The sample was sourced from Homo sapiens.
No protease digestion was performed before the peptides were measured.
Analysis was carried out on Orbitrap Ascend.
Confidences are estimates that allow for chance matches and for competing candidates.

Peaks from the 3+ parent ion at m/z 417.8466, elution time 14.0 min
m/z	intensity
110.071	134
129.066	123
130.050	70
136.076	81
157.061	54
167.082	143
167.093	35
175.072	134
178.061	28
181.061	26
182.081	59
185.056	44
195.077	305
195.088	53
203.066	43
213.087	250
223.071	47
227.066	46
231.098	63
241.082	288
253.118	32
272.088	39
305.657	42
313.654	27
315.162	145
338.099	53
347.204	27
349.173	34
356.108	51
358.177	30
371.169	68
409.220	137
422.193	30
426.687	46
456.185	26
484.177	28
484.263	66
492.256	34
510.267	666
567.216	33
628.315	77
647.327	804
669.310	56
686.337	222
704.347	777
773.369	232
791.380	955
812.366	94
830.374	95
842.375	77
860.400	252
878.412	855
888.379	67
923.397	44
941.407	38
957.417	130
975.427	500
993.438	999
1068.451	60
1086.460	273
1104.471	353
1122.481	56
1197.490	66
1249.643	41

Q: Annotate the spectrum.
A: {"Imm-H": 110.071, "Imm-Y": 136.076, "internal-SS-H2O": 157.061, "internal-GH-CO": 167.093, "internal-SS": 175.072, "y1": 182.081, "internal-DS-H2O": 185.056, "internal-GH": 195.088, "internal-DS": 203.066, "a2": 231.098, "b2-H2O": 241.082, "y2": 253.118, "y5-H2O^2+": 315.162, "b3-H2O": 356.108, "y3": 409.220, "y4-H2O": 492.256, "y4": 510.267, "y5": 647.327, "y6-H2O": 686.337, "y6": 704.347, "y7-H2O": 773.369, "y7": 791.380, "y8-H2O": 860.400, "y8": 878.412, "y9-H2O": 975.427, "y9": 993.438, "y10-H2O": 1104.471, "y10": 1122.481}

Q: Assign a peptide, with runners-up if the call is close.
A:
1. EEDSSGHTRAY (99%)

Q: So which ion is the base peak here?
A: For m/z 993.438, the assignment is y9: the last 9 residues (DSSGHTRAY), charge 1+.

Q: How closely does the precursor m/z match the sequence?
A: Theoretical m/z 417.8461; mass error +1.3 ppm.